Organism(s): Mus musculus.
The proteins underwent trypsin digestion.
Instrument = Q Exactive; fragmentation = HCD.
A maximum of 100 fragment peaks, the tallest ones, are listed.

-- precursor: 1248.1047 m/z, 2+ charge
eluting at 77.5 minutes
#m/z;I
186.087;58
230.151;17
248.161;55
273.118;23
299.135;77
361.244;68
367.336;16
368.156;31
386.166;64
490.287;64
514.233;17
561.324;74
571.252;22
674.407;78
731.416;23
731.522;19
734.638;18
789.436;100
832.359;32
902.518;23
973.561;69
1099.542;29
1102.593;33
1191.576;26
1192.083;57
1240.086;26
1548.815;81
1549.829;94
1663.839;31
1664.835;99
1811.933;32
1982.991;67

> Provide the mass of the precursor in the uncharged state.
2494.195 Da [(m/z − 1.00728) × 2].

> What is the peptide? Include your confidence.
[Acetyl]-AANSQGNFDGK[GG]FEALDLAELTK
P(correct): 0.99

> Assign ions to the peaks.
186.087 [int(AN)], 230.151 [y(2)-H2O], 248.161 [y(2)], 273.118 [int(ANS)], 299.135 [b(3)], 361.244 [y(3)], 368.156 [b(4)-H2O], 386.166 [b(4)], 490.287 [y(4)], 514.233 [b(5)], 561.324 [y(5)], 571.252 [b(6)], 674.407 [y(6)], 789.436 [y(7)], 832.359 [b(8)], 902.518 [y(8)], 973.561 [y(9)], 1102.593 [y(10)], 1191.576 [y(21) 2+], 1192.083 [y(21) 2+ M+1], 1548.815 [y(13)], 1549.829 [y(13) M+1], 1663.839 [y(14)]

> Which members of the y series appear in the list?
y2, y3, y4, y5, y6, y7, y8, y9, y10, y13, y14 and y21.

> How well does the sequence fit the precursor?
The calculated m/z comes out at 1248.1061, for an error of -1.1 ppm.

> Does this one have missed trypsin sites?
Count: 0.

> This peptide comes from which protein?
FUN14 domain-containing protein 2 (Fundc2, Q9D6K8), residues 2 to 23.